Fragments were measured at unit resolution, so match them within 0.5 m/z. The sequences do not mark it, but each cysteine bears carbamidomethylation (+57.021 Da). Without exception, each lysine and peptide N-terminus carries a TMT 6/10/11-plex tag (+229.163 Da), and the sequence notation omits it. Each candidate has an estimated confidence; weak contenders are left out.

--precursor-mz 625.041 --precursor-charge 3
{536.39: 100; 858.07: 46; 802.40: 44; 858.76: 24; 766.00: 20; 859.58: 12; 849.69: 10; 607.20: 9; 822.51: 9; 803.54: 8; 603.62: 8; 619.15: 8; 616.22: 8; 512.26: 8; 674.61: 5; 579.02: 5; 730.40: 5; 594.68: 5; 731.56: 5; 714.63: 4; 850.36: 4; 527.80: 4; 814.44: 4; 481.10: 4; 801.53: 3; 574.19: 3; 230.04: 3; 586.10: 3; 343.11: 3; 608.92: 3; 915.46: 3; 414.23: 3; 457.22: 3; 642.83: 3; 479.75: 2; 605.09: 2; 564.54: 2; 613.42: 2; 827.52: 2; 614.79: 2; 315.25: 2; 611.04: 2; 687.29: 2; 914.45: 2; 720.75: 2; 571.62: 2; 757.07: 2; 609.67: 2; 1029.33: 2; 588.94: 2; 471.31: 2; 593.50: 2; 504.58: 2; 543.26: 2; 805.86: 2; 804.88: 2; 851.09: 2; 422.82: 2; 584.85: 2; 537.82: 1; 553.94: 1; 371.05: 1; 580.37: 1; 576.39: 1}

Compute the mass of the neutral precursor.
1872.101 Da = 3 × (m/z − 1.00728).

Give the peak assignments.
603.62 = y3 +KAR; 536.39 = y7 2+; 730.40 = y10 2+ +CLD; 766.00 = y11 2+ +A; 414.23 = b2 +IA; 574.19 = b3 +C; 802.40 = b5 +LD; 915.46 = b6 +L; 850.36 = b11 2+; 827.52 = y5-NH3; 803.54 = b5 M+1

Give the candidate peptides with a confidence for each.
IACLDLNLQKAR
Confidence in the match: 0.99

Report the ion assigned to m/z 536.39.
The peak at m/z 536.39 is y7 2+: the last 7 residues (LNLQKAR), charge 2+.

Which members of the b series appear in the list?
b2, b3, b5, b6 and b11.

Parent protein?
T-complex protein 1 subunit alpha (TCP1, P12612), residues 244 to 255.